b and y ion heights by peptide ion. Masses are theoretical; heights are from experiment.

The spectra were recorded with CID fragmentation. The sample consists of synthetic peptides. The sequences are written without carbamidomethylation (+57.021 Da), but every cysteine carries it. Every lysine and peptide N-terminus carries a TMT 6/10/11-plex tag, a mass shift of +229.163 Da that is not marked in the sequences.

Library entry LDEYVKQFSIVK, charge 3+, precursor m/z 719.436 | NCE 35
343.254 Th / 100.0 "b1+";
376.276 Th / 22.4 "y1+";
458.281 Th / 29.0 "b2+";
475.344 Th / 22.4 "y2+";
587.324 Th / 10.5 "b3+";
588.428 Th / 13.2 "y3+";
603.860 Th / 96.0 "b6++";
654.426 Th / 25.0 "y7++";
667.890 Th / 65.8 "b7++";
675.460 Th / 27.6 "y4+";
703.960 Th / 9.2 "y8++";
741.424 Th / 11.8 "b8++";
750.387 Th / 7.9 "b4+";
784.940 Th / 15.8 "b9++";
785.492 Th / 26.3 "y9++";
822.529 Th / 17.1 "y5+";
841.482 Th / 23.7 "b10++";
849.456 Th / 36.8 "b5+";
891.016 Th / 7.9 "b11++";
907.527 Th / 15.8 "y11++";
950.587 Th / 13.2 "y6+";
1206.714 Th / 13.2 "b6+"

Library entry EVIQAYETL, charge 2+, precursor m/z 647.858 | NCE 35
233.150 Th / 34.6 "y2+";
362.192 Th / 23.1 "y3+";
458.281 Th / 7.7 "b2+";
525.255 Th / 61.5 "y4+";
571.365 Th / 26.9 "b3+";
596.293 Th / 19.2 "y5+";
699.424 Th / 26.9 "b4+";
724.351 Th / 23.1 "y6+";
770.461 Th / 61.5 "b5+";
837.435 Th / 3.8 "y7+";
933.524 Th / 92.3 "b6+";
1062.567 Th / 100.0 "b7+"

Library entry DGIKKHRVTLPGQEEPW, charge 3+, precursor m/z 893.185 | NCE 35
302.150 Th / 11.0 "y2+";
345.197 Th / 4.0 "b1+";
560.235 Th / 1.0 "y4+";
683.942 Th / 1.0 "b6++";
761.993 Th / 2.0 "b7++";
811.527 Th / 2.0 "b8++";
842.368 Th / 9.0 "y7+";
862.051 Th / 8.0 "b9++";
872.561 Th / 4.0 "b4+";
918.593 Th / 14.0 "b10++";
955.452 Th / 1.0 "y8+";
967.119 Th / 1.0 "b11++";
995.630 Th / 3.0 "b12++";
1059.659 Th / 11.0 "b13++";
1124.181 Th / 23.0 "b14++";
1167.178 Th / 11.0 "y16++";
1188.702 Th / 100.0 "b15++"

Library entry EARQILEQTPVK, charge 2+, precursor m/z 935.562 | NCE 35
359.213 Th / 2.0 "b1+";
376.276 Th / 21.0 "y1+";
475.344 Th / 2.0 "y2+";
572.397 Th / 38.0 "y3+";
586.351 Th / 4.0 "b3+";
599.343 Th / 2.0 "b8++";
649.867 Th / 2.0 "b9++";
673.445 Th / 11.0 "y4+";
698.393 Th / 2.0 "b10++";
714.410 Th / 2.0 "b4+";
720.940 Th / 2.0 "y10++";
747.927 Th / 7.0 "b11++";
756.459 Th / 100.0 "y11++";
801.503 Th / 14.0 "y5+";
827.494 Th / 6.0 "b5+";
940.578 Th / 5.0 "b6+";
1043.630 Th / 8.0 "y7+";
1069.620 Th / 23.0 "b7+";
1156.714 Th / 2.0 "y8+";
1197.679 Th / 9.0 "b8+";
1284.772 Th / 4.0 "y9+";
1298.727 Th / 19.0 "b9+";
1440.874 Th / 1.0 "y10+";
1494.848 Th / 17.0 "b11+";
1511.911 Th / 3.0 "y11+"

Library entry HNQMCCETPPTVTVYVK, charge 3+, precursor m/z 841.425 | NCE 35
376.276 Th / 10.0 "y1+";
450.705 Th / 1.7 "b5++";
475.344 Th / 11.7 "y2+";
530.720 Th / 1.7 "b6++";
595.241 Th / 10.0 "b7++";
609.331 Th / 3.3 "b3+";
616.876 Th / 100.0 "y9++";
638.407 Th / 43.3 "y3+";
645.765 Th / 16.7 "b8++";
667.400 Th / 3.3 "y10++";
694.291 Th / 3.3 "b9++";
737.476 Th / 10.0 "y4+";
740.371 Th / 3.3 "b4+";
742.818 Th / 1.7 "b10++";
793.342 Th / 5.0 "b11++";
811.937 Th / 3.3 "y12++";
893.400 Th / 6.7 "b13++";
900.402 Th / 3.3 "b5+";
937.592 Th / 5.0 "y6+";
942.934 Th / 8.3 "b14++";
1024.465 Th / 10.0 "b15++";
1074.000 Th / 5.0 "b16++";
1135.692 Th / 6.7 "y8+";
1189.475 Th / 3.3 "b7+";
1232.745 Th / 11.7 "y9+";
1290.523 Th / 25.0 "b8+"

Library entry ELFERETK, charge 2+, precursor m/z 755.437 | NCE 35
359.213 Th / 13.0 "b1+";
376.276 Th / 10.0 "y1+";
381.737 Th / 8.0 "y4++";
472.297 Th / 9.0 "b2+";
477.323 Th / 21.0 "y2+";
517.279 Th / 2.0 "b6++";
519.793 Th / 4.0 "y6++";
567.803 Th / 4.0 "b7++";
576.335 Th / 100.0 "y7++";
606.366 Th / 13.0 "y3+";
619.365 Th / 10.0 "b3+";
748.408 Th / 23.0 "b4+";
762.467 Th / 27.0 "y4+"

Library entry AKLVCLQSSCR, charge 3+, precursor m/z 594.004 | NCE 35
175.119 Th / 6.1 "y1+";
301.207 Th / 12.1 "b1+";
319.140 Th / 3.0 "y5++";
329.736 Th / 42.4 "b2++";
335.150 Th / 3.0 "y2+";
386.278 Th / 100.0 "b3++";
422.182 Th / 57.6 "y3+";
435.812 Th / 100.0 "b4++";
509.214 Th / 27.3 "y4+";
515.828 Th / 93.9 "b5++";
561.773 Th / 3.0 "y9++";
572.370 Th / 48.5 "b6++";
636.399 Th / 93.9 "b7++";
637.272 Th / 45.5 "y5+";
658.465 Th / 9.1 "b2+";
679.915 Th / 42.4 "b8++";
723.431 Th / 15.1 "b9++";
740.402 Th / 33.3 "y10++";
750.356 Th / 30.3 "y6+";
771.549 Th / 9.1 "b3+";
803.446 Th / 18.2 "b10++";
870.618 Th / 9.1 "b4+";
910.387 Th / 51.5 "y7+";
1009.455 Th / 15.1 "y8+";
1030.648 Th / 3.0 "b5+";
1122.539 Th / 9.1 "y9+"

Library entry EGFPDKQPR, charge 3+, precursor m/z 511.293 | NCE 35
175.119 Th / 2.0 "y1+";
272.172 Th / 4.0 "y2+";
359.213 Th / 3.0 "b1+";
379.248 Th / 100.0 "y4++";
416.234 Th / 2.0 "b2+";
485.288 Th / 3.0 "y6++";
563.303 Th / 8.0 "b3+";
566.824 Th / 6.0 "b6++";
587.333 Th / 7.0 "y8++";
630.853 Th / 25.0 "b7++";
679.379 Th / 5.0 "b8++";
775.382 Th / 34.0 "b5+"